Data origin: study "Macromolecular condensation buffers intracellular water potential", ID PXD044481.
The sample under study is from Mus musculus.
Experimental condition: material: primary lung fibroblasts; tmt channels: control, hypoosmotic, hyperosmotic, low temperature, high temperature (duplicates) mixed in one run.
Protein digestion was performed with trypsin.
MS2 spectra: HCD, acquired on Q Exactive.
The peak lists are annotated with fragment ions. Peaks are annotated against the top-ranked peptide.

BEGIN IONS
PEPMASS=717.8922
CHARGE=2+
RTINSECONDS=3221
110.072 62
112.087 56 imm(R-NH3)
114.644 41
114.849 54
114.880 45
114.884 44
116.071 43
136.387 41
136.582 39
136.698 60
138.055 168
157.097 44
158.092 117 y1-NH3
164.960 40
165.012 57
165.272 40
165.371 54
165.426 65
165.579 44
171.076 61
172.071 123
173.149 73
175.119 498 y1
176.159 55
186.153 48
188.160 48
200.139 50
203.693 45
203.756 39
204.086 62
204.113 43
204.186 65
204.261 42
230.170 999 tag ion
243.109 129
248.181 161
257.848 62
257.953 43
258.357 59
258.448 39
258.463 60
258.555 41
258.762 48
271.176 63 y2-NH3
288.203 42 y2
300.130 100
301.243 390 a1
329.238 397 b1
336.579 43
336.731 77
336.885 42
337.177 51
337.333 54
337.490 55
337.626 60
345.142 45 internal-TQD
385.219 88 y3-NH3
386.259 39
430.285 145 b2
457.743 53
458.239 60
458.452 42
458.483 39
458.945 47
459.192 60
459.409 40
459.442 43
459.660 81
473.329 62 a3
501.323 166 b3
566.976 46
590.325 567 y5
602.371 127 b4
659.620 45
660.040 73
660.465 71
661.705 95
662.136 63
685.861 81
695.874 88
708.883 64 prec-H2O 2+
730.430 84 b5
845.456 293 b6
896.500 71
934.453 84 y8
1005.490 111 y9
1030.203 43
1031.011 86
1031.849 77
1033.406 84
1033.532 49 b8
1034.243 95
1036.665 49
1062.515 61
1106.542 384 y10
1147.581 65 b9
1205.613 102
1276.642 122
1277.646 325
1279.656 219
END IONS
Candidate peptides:
#1 [TMT6plex]-VTATQDSTNLR: 99%
Mods: a TMT 6/10/11-plex tag on the N-terminus | Chemical formula: C56[13C]4H104N17[15N]O22 | Error: +1.5 ppm | Bonds covered: 9 of 10 | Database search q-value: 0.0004 | From protein: Protein enabled homolog (Enah, Q03173) | Position in protein: 121-131